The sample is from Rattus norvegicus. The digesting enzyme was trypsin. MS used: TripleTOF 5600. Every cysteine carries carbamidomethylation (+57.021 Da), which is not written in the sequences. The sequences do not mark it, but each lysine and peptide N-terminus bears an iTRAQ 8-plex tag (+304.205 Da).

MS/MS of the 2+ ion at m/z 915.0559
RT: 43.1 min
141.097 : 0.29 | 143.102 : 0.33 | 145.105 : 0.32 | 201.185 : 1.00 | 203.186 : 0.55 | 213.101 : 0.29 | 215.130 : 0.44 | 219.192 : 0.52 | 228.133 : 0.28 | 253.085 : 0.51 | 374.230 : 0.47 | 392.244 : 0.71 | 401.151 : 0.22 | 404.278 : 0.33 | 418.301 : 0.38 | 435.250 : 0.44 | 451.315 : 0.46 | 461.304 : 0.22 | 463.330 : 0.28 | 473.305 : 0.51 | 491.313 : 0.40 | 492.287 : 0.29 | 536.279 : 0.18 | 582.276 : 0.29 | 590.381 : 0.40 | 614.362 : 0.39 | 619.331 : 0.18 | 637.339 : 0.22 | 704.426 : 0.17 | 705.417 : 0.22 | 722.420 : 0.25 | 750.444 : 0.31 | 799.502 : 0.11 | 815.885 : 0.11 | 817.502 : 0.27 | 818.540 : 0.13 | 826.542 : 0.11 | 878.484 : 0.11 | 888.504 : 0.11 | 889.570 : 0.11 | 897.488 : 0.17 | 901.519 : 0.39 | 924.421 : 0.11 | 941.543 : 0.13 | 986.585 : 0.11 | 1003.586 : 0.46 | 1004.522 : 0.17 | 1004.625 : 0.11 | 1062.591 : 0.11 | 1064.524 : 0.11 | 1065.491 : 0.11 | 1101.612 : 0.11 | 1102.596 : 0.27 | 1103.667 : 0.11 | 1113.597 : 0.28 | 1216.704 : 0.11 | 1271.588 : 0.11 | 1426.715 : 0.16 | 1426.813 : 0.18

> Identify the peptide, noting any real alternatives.
SVVNLADVIYK [confident]

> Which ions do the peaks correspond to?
{"392.244": "b1", "451.315": "y1", "473.305": "b2-H2O", "491.313": "b2", "590.381": "b3", "704.426": "b4", "799.502": "b5-H2O", "817.502": "b5", "826.542": "y4", "941.543": "y5", "1003.586": "b7"}

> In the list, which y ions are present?
y1, y4 and y5.